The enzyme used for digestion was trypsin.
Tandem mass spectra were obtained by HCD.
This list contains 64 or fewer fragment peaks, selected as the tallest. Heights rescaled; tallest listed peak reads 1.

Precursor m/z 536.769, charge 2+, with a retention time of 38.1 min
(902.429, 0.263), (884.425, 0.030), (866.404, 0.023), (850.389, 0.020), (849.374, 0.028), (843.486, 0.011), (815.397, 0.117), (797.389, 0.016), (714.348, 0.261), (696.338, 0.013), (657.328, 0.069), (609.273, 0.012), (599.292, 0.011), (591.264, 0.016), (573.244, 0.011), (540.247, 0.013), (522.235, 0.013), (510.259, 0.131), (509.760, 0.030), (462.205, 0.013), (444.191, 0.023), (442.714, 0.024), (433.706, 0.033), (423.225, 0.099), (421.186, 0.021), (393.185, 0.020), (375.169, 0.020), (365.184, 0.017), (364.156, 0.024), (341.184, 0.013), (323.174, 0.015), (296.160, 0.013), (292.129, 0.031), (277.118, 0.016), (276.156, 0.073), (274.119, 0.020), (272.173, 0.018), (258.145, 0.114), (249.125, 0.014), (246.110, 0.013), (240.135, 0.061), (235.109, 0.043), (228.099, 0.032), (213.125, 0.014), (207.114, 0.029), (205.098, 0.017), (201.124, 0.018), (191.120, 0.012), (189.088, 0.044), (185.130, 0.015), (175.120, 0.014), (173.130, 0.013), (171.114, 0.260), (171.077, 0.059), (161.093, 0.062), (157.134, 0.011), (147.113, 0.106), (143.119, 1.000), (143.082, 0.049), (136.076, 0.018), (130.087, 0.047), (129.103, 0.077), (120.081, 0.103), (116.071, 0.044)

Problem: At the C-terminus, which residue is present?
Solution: K (lysine).

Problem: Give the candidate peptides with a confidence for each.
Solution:
- GLSTGFSFEK 0.99

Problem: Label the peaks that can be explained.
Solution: 147.11 is y1+ | 276.16 is y2+ | 423.23 is y3+ | 510.26 is y4+ | 657.33 is y5+ | 714.35 is y6+ | 815.40 is y7+ | 902.43 is y8+ | 171.11 is b2+ | 258.15 is b3+ | 797.39 is b8+ | 129.10 is y1-H2O+ | 130.09 is y1-NH3+ | 696.34 is y6-H2O+ | 884.43 is y8-H2O+ | 442.71 is y8-H2O++ | 240.14 is b3-H2O+ | 341.18 is b4-H2O+ | 143.12 is a2+ | 161.09 is internal ST-CO | 171.08 is internal ST-H2O | 173.13 is internal LS-CO | 189.09 is internal ST | 201.12 is internal LS | 205.10 is internal GF | 207.11 is internal FS-CO | 228.10 is internal STG-H2O | 235.11 is internal FS | 246.11 is internal STG | 249.13 is internal FE-CO | 274.12 is internal GFS-H2O | 277.12 is internal FE | 292.13 is internal GFS | 120.08 is imm(F)